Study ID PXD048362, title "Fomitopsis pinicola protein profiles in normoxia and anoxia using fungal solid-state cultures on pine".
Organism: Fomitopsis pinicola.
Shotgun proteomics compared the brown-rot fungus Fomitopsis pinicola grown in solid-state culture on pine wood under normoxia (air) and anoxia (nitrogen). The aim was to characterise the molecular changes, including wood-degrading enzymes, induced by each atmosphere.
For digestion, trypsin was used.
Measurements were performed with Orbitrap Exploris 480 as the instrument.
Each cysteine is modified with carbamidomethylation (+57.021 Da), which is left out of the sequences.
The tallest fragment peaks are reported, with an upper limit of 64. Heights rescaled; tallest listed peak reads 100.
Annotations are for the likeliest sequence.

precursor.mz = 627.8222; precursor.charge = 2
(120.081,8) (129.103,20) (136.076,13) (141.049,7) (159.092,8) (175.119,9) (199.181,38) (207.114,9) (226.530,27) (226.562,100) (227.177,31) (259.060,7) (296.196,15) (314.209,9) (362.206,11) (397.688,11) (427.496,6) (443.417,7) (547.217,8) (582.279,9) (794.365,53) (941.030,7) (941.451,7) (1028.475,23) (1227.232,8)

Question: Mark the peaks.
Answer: 362.206 y3 | 582.279 y5 | 794.365 y7 | 397.688 y7²⁺ | 941.451 y8 | 1028.475 y9 | 227.177 b2 | 314.209 b3 | 129.103 y1-H2O | 296.196 b3-H2O | 199.181 a2 | 547.217 internal-PDGYN | 120.081 imm. F | 136.076 imm. Y

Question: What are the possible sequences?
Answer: {"IISFPDGYNTK": "99%"}

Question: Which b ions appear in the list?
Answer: b2 and b3.

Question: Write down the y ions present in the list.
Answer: y3, y5, y7, y8 and y9.

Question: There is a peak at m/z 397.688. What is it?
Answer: At m/z 397.688: y7²⁺, corresponding to the last 7 residues (PDGYNTK), charge 2+.